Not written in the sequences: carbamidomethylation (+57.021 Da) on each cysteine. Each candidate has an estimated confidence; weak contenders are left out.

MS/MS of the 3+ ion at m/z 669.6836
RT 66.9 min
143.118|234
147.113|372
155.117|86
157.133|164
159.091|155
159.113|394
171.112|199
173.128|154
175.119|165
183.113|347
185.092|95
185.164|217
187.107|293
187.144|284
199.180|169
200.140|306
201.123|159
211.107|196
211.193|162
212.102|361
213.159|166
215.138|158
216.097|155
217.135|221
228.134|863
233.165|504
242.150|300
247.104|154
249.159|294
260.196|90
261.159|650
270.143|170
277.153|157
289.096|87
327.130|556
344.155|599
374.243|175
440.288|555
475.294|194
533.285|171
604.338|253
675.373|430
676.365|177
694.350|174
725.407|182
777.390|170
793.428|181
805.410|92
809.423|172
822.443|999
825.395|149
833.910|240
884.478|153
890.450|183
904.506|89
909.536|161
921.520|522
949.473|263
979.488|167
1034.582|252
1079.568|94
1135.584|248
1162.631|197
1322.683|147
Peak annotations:
- y1, 147.113
- y4, 475.294
- y5, 604.338
- y6, 675.373
- y7, 822.443
- y8, 921.520
- y9, 1034.582
- y11, 1322.683
- y14++, 833.910
- y15++, 890.450
- b2, 228.134
- y7-NH3, 805.410
- y14-NH3++, 825.395
- b2-NH3, 211.107
- a2, 200.140
ID: ININTECQLVFAEATRK
How sure: 0.99
Modified residues: only the fixed ones
Theoretical neutral mass: 2006.0255 Da
Bonds covered: 10 of 16
Residues whose order the peaks leave open: I1-N2, N4-E6, C7-Q8, A14-R16

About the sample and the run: The study compares short-read, long-read and hybrid metagenomic assemblies for gene and protein prediction. For one human fecal sample from a healthy volunteer, metatranscriptomic and metaproteomic data were used to check the metagenome-based protein predictions. The single metaproteomic run is searched against the predicted protein databases. Proteolysis: trypsin. Data acquired on Q Exactive HF.